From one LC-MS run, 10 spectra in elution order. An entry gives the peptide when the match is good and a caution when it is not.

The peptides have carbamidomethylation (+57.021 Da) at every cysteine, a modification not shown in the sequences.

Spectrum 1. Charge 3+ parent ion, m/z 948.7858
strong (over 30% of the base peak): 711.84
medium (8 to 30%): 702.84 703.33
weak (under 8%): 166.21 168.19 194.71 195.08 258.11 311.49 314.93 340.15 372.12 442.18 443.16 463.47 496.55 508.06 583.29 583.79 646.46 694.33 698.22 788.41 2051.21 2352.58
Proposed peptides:
#1 NVGRPPEEEDVEAAPEPGPSELLCPR [possible, 60%]
Measured neutral mass: 2843.336 Da
Identified fragments: y13-18^2 (702.84), y13-17^2 (703.33), b13^2 (711.84)

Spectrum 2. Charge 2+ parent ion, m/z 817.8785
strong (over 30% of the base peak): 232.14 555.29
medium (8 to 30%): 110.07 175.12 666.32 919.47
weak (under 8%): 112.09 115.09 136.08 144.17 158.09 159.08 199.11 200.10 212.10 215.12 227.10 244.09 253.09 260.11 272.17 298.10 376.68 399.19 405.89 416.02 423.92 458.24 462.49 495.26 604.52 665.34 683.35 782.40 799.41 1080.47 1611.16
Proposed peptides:
#1 ASAQDAGDHVQPPEGR [probable, 90%]
Modified residues: none; Calculated monoisotopic mass: 1633.7445 Da; Precursor mass error: -1.2 ppm; Measured neutral mass: 1633.742 Da
Identified fragments: imm(H) (110.07), imm(R-17) (112.09), y1-17 (158.09), b2 (159.08), y1 (175.12), AQ internal (200.10), b3-18 (212.10), y2-17 (215.12), PE internal (227.10), y2 (232.14), QD internal (244.09), DH internal (253.09), y4 (458.24), y5 (555.29), y6-18 (665.34), y6-17 (666.32), y6 (683.35), y8 (919.47), b11 (1080.47)

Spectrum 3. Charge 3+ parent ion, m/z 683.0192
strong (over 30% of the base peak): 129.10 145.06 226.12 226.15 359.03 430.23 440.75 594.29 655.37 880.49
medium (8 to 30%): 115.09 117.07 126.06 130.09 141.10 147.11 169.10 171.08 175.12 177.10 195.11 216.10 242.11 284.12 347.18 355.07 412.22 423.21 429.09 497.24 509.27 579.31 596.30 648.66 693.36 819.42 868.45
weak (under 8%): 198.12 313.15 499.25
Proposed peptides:
#1 SGAPPPSGSAVSTAPQPKPADK [probable, 90%]
Modified residues: none; Calculated monoisotopic mass: 2046.0382 Da; Precursor mass error: -1.2 ppm; Measured neutral mass: 2046.036 Da
Identified fragments: a2 (117.07), y1-18 (129.10), y1-17 (130.09), AP-28 internal (141.10), b2 (145.06), y1 (147.11), AP internal (169.10), PP internal (195.11), PQ-28 internal (198.12), b3 (216.10), PQ internal (226.12), PK internal (226.15), PSG internal (242.11), PAD internal (284.12), b4 (313.15), y4-18 (412.22), y4 (430.23), y8^2 (440.75), PPSGSA internal (497.24), PSGSAV internal (499.25), PKPAD internal (509.27), b7 (594.29), y6 (655.37), y17^2 (819.42), y8 (880.49)

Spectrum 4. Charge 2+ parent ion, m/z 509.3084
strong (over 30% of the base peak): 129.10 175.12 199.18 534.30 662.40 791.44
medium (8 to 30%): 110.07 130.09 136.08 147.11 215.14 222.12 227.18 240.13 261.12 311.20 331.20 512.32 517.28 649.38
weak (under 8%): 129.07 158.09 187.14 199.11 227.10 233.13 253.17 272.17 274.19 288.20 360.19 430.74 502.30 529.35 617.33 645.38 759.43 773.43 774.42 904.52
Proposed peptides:
#1 LLEKPYVR [confident, 99%]
Modified residues: none; Calculated monoisotopic mass: 1016.6019 Da; Precursor mass error: +0.4 ppm; Measured neutral mass: 1016.602 Da
Identified fragments: imm(Y) (136.08), y1-17 (158.09), y1 (175.12), a2 (199.18), b2 (227.18), PY-28 internal (233.13), PY internal (261.12), y2 (274.19), PYV internal (360.19), y4-17 (517.28), y4 (534.30), y5-17 (645.38), y5 (662.40), y6-18 (773.43), y6-17 (774.42), y6 (791.44), y7 (904.52)

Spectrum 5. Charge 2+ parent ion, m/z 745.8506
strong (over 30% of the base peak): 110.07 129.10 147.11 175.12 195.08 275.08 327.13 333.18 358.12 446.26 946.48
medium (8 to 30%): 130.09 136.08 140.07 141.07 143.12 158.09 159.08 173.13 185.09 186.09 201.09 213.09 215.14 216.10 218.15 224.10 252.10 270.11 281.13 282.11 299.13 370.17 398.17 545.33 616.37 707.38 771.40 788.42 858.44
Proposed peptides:
#1 ETGGAEGTGDAVLGEK [probable, 90%]
Modified residues: none; Calculated monoisotopic mass: 1489.6896 Da; Precursor mass error: -2.0 ppm; Measured neutral mass: 1489.687 Da
Identified fragments: y1-18 (129.10), y1-17 (130.09), TG-18 internal (141.07), y1 (147.11), TG internal (159.08), GGA internal (186.09), AE internal (201.09), b2-18 (213.09), TGG internal (216.10), b3-18 (270.11), b4-18 (327.13), y3 (333.18), b5-18 (398.17), y4 (446.26), y5 (545.33), y6 (616.37), y8 (788.42), y10 (946.48)

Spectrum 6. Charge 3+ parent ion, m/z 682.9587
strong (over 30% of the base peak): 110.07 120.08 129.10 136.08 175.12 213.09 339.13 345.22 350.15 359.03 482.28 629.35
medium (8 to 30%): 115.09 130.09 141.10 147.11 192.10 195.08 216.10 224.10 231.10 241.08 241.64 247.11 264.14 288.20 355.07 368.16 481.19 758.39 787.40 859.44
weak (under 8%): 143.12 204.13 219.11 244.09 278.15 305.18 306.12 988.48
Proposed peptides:
#1 ETHMMGNEEETEFHGLR [confident, 99%]
Modified residues: none; Calculated monoisotopic mass: 2045.8571 Da; Precursor mass error: -1.4 ppm; Measured neutral mass: 2045.854 Da
Identified fragments: imm(H) (110.07), imm(F) (120.08), y1 (175.12), b2-18 (213.09), NE-28 internal (216.10), b2 (231.10), y4^2 (241.64), NE internal (244.09), y2 (288.20), y3 (345.22), b3-18 (350.15), b3 (368.16), b4-18 (481.19), y4 (482.28), y5 (629.35), y6 (758.39), y7 (859.44), y8 (988.48)

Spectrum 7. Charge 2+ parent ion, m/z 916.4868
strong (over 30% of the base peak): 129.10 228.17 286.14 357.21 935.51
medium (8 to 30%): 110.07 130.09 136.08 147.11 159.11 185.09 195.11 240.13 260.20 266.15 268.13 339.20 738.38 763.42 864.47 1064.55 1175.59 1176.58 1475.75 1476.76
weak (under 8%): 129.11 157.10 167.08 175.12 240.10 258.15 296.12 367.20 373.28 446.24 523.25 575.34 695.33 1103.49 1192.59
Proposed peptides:
#1 VKEPSVQEATSTSDILK [confident, 99%]
Modified residues: none; Calculated monoisotopic mass: 1830.9575 Da; Precursor mass error: +0.9 ppm; Measured neutral mass: 1830.959 Da
Identified fragments: y1-18 (129.10), y1-17 (130.09), y1 (147.11), PS-28 internal (157.10), PS-18 internal (167.08), PS internal (185.09), b2 (228.17), KE-18 internal (240.13), KE internal (258.15), y2 (260.20), b3-18 (339.20), b3 (357.21), y3 (373.28), y5 (575.34), y14^2 (738.38), y7 (763.42), y8 (864.47), y9 (935.51), y10 (1064.55), y11-17 (1175.59), y14 (1475.75), y14 M+1 (1476.76)

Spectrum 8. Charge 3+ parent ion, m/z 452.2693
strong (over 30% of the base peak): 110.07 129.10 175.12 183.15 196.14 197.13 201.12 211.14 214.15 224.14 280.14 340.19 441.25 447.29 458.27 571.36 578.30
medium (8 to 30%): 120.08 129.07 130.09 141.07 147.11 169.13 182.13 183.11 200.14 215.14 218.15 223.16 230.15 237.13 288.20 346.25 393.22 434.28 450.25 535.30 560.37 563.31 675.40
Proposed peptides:
#1 QLPLEVDLTKAK [confident, 99%]
Modified residues: none; Calculated monoisotopic mass: 1353.7868 Da; Precursor mass error: -0.5 ppm; Measured neutral mass: 1353.786 Da
Identified fragments: y1-18 (129.10), y1-17 (130.09), y1 (147.11), y2-18 (200.14), y2-17 (201.12), a2 (214.15), y2 (218.15), b2-18 (224.14), PLE internal (340.19), y3 (346.25), b4-18 (434.28), y4 (447.29), y5 (560.37), b5-18 (563.31), y6 (675.40)

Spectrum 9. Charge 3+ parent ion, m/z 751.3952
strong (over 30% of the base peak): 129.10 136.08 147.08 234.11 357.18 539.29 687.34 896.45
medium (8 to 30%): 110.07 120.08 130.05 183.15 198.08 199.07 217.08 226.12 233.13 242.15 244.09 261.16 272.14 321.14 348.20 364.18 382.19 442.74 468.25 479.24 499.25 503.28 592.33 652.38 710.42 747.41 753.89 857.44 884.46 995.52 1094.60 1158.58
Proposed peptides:
#1 RDPVALEDVYPIHMILENK [confident, 99%]
Modified residues: none; Calculated monoisotopic mass: 2251.1671 Da; Precursor mass error: -1.5 ppm; Measured neutral mass: 2251.164 Da
Identified fragments: imm(H) (110.07), y1-18 (129.10), imm(Y) (136.08), b4-17^2 (226.12), EN internal (244.09), y2 (261.16), b2 (272.14), PIH internal (348.20), LEN internal (357.18), IHM internal (382.19), y7^2 (442.74), b4 (468.25), PIHM internal (479.24), y4 (503.28), b5 (539.29), PIHMI internal (592.33), b6 (652.38), y6 (747.41), y14^2 (857.44), y7 (884.46), b8 (896.45), b9 (995.52), y9 (1094.60), b10 (1158.58)

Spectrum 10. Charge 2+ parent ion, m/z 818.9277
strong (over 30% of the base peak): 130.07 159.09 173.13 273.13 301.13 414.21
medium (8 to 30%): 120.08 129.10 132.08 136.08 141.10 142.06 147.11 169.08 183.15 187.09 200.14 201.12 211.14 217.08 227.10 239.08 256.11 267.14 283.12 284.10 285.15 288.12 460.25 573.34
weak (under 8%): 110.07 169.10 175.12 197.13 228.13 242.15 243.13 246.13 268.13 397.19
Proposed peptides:
#1 NWIWTSYIINQAK [probable, 90%]
Modified residues: none; Calculated monoisotopic mass: 1635.8409 Da; Precursor mass error: -0.0 ppm; Measured neutral mass: 1635.841 Da
Identified fragments: y1-18 (129.10), imm(Y) (136.08), y1 (147.11), imm(W) (159.09), y2-18 (200.14), y2-17 (201.12), IN internal (228.13), a2 (273.13), b2-18 (283.12), b2-17 (284.10), b2 (301.13), b3-17 (397.19), b3 (414.21), y4 (460.25), y5 (573.34)

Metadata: Species of origin: Homo sapiens. The sample: strain: HEK293T; material: cells; genotype: control shRNA; treatment: RAD52-FLAG bait; extract: anti-FLAG immunoprecipitation. Proteins were cut into peptides with trypsin. The measurements used Q Exactive as the mass spectrometer and HCD for fragmentation.